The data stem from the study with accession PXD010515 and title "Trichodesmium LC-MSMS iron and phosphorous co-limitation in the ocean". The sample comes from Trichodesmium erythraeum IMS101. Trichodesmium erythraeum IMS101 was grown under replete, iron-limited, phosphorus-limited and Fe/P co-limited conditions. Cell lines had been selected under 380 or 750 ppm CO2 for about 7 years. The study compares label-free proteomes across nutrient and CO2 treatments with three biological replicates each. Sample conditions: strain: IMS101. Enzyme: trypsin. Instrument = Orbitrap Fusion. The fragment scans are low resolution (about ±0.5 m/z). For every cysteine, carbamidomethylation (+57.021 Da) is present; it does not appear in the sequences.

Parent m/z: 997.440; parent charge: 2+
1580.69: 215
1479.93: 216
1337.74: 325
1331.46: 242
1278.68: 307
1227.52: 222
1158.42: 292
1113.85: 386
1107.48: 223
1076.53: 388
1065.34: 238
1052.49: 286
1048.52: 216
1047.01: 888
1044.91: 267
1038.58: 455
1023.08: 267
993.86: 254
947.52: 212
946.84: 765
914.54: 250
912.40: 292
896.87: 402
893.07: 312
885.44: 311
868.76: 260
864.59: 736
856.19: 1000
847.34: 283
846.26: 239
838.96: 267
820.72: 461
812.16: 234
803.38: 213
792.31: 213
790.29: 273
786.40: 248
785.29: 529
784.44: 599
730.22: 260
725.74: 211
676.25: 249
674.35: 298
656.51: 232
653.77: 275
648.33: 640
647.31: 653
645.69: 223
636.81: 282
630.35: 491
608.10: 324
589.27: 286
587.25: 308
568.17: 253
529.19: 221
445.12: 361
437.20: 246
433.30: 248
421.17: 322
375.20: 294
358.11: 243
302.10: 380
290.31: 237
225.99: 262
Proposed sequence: GEDLENCTYQHPLFDR 99%
Molecular formula: C85H124N24O30S | Calculated mass: 1992.8636 Da | Matched intensity: 18% | Organism: Trichodesmium erythraeum | Measured neutral mass: 1992.865 Da | Residues the ladder does not order: G1-D3, L4-E5, N6-Y9, P12-L13, D15-R16
Peaks accounted for: 290.31 = y2, 437.20 = y3, 647.31 = y5, 784.44 = y6, 912.40 = y7, 725.74 = y11^2+, 302.10 = b3, 674.35 = b11^2+, 1065.34 = b9-17, 630.35 = a6 or y5-17, 790.29 = a7 or y12^2+